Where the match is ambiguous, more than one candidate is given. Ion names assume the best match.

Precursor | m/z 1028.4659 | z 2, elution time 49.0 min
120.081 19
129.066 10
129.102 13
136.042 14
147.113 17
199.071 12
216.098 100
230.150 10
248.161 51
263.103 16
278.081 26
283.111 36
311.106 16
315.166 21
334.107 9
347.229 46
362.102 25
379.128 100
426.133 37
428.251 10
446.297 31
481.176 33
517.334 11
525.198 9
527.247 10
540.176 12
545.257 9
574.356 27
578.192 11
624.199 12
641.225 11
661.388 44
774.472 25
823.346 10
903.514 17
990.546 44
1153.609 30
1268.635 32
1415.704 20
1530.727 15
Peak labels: F immonium at 120.081; internal GA at 129.066; y1-H2O+ at 129.102; y1+ at 147.113; b2-NH3+ at 199.071; b2+ at 216.098; y2-H2O+ at 230.150; y2+ at 248.161; internal FD at 263.103; internal NM[+31.9898] at 278.081; internal M[+31.9898]F-CO at 283.111; internal M[+31.9898]F at 311.106; internal SGAV at 315.166; y3+ at 347.229; b3-NH3+ at 362.102; b3+ at 379.128; internal M[+31.9898]FD at 426.133; y4+ at 446.297; y5+ at 517.334; internal FDFD at 525.198; internal NM[+31.9898]FD at 540.176; y6+ at 574.356; b5-NH3+ at 624.199; b5+ at 641.225; y7+ at 661.388; y8+ at 774.472; y9+ at 903.514; y10+ at 990.546; y11+ at 1153.609; y12+ at 1268.635; y13+ at 1415.704; y14+ at 1530.727
Proposed peptide: TNM[+31.9898]FDFDYSELSGAVVTK [0.90]
PTMs: dioxidation on M3
Molecular formula: C90H134N20O33S
Calculated mass: 2054.9143 Da
Precursor error: +1.4 ppm
Share of listed intensity explained: 89%
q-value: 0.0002
Organism: Prevotella intermedia
Residues the ladder does not order: T1-N2

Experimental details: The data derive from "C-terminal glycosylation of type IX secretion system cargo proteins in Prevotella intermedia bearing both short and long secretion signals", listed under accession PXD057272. Sample from Prevotella intermedia ATCC 25611 = DSM 20706. Sample details: strain: ATCC 25611; medium: brain-heart infusion and tryptic soy broth with hemin, vitamin K and cysteine; time: 24 h growth. Protease for the digest: trypsin. Run on Orbitrap Fusion Lumos.